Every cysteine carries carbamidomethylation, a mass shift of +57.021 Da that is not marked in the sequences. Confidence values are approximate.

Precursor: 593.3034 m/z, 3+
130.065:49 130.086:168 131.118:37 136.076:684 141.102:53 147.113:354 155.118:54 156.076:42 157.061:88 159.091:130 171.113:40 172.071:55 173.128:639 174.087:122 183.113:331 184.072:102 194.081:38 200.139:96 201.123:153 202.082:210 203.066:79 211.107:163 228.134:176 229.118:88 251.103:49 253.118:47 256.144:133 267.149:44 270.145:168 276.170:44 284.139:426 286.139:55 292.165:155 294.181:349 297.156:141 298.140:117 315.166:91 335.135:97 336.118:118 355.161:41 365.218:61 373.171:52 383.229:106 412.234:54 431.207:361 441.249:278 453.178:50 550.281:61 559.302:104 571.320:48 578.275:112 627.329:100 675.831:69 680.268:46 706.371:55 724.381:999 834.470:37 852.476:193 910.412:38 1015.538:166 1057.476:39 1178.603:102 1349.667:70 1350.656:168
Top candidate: LNSIGN(+0.98)YYKPWFFK
Confidence: very high, 99%
Molecular formula: C89H120N18O21; Calculated mass: 1776.8875 Da; Precursor mass error: +0.5 ppm; Share of listed intensity explained: 83%; From protein: Delta(24)-sterol reductase (DHCR24, Q15392); Organism: Homo sapiens; Precursor neutral mass: 1776.888 Da; Order not fixed by the main ion series: L1-N2, G5-N6
Assigned peaks: 724.38 = y5, 136.08 = immonium Y, 173.13 = internal-SI-CO, 284.14 = internal-PW, 431.21 = internal-PWF, 147.11 = y1, 294.18 = y2, 183.11 = internal-SI-H2O, 441.25 = y3, 202.08 = internal-NS, 852.48 = y6, 228.13 = b2, 130.09 = y1-NH3, 1350.66 = y10, 1015.54 = y7, 211.11 = b2-NH3, 292.17 = internal-YK, 201.12 = internal-SI, 297.16 = b3-H2O, 256.14 = internal-PW-CO, 159.09 = immonium W, 174.09 = internal-NS-CO, 336.12 = internal-GN(+0.98)Y, 298.14 = b3-NH3, 578.28 = internal-PWFF, 559.30 = internal-KPWF, 184.07 = internal-NS-H2O, 1178.60 = y8, 627.33 = y4, 200.14 = a2, 315.17 = b3, 675.83 = y10++, 286.14 = internal-IGN(+0.98), 412.23 = internal-KPW, 373.17 = internal-SIGN(+0.98), 276.17 = y2-H2O, 171.11 = internal-IG

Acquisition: The origin of the sample is Homo sapiens. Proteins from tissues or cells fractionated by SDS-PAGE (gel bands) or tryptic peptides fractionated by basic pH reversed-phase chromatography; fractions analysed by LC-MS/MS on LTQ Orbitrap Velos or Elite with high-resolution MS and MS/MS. The sample: clinical group: histologically normal; time: fetal; material: ovary; extract: SDS-PAGE gel protein fractionation; method: gel fractionation, LTQ Orbitrap Velos; fraction: 14. Proteolytic enzyme: trypsin. Fragmentation technique: HCD.